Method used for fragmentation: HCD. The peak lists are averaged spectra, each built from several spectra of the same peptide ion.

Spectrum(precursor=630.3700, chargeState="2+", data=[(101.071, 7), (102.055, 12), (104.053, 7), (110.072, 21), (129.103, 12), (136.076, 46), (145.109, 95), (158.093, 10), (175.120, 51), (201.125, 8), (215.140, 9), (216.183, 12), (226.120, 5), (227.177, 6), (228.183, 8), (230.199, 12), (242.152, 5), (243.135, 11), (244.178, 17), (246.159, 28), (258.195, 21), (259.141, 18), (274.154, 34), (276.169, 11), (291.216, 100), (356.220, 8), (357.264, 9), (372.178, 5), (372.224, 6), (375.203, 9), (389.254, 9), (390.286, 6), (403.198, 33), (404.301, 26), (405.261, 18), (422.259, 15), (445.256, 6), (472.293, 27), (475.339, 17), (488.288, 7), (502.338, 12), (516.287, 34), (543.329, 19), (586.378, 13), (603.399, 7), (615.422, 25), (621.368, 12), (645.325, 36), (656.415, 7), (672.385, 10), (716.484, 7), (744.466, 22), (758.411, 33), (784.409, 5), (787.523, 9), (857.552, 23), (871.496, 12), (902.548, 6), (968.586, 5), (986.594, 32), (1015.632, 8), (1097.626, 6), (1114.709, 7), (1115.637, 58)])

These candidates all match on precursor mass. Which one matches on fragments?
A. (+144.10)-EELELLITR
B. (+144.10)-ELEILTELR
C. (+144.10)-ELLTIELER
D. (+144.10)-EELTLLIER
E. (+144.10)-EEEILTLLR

Answer A: (+144.10)-EELELLITR. A count of matched b and y ions gives 14 for A, 5 for B, 3 for C, 7 for D and 9 for E.

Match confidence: confident
Ions assigned:
mz,ion
102.055,imm. E
145.109,intact tag
158.093,y1-NH3
175.120,y1
246.159,a1
259.141,y2-NH3
274.154,b1
276.169,y2
356.220,int LEL
372.178,int ELE
372.224,y3-NH3
375.203,a2
389.254,y3
403.198,b2
488.288,a3
502.338,y4
516.287,b3
615.422,y5
621.368,precursor-H2O^2+
645.325,b4
744.466,y6
758.411,b5
857.552,y7
871.496,b6
968.586,y8-H2O
986.594,y8